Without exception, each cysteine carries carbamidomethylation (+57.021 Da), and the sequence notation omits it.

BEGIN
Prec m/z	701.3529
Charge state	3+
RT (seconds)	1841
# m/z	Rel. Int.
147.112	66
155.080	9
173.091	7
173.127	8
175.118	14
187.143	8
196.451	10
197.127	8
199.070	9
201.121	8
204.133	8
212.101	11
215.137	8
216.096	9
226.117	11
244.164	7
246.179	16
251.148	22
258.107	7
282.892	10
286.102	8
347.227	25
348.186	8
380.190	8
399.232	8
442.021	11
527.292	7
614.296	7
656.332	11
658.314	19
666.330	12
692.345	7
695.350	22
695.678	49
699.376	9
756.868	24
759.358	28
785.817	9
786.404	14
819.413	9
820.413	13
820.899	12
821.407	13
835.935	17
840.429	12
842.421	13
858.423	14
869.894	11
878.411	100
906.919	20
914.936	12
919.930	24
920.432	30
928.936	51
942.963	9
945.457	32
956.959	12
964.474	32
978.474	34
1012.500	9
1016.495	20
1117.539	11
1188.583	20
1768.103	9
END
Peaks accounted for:
  147.112 y1
  173.127 int SL-CO
  201.121 int SL
  216.096 int QS
  246.179 y2
  258.107 int EQ
  347.227 y3
  399.232 b3
  527.292 b4
  656.332 b5
  692.345 b11++
  695.350 p-H2O+++
  695.678 p-NH3+++
  756.868 b12++
  820.899 b13++
  821.407 b13++ 13C
  869.894 b14-NH3++
  878.411 b14++
  919.930 b15-H2O++
  920.432 b15-H2O++ 13C
  928.936 b15++
  964.474 y16-H2O++
  978.474 b16++
Interpretation: RLEQENQSLREEQDTVK
ID confidence: confident
PTMs: none
Formula: C85H144N28O34
Theoretical neutral mass: 2101.0400 Da
Mass error: -1.5 ppm
Explained intensity: 53%
Backbone bonds with an ion: 9 of 16
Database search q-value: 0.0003
Protein: FYVE and coiled-coil domain-containing protein 1 (FYCO1, A0A671V9P5)
Residues: 664-680
Species: Sparus aurata
Neutral mass: 2101.037 Da
Order taken from the database: R1-E3, N6-E11

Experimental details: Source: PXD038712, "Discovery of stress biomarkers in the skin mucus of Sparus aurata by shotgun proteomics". Species of origin: Sparus aurata. Experimental condition: material: skin mucus; treatment: hypoxia. For digestion, trypsin was used. Instrument: Q Exactive.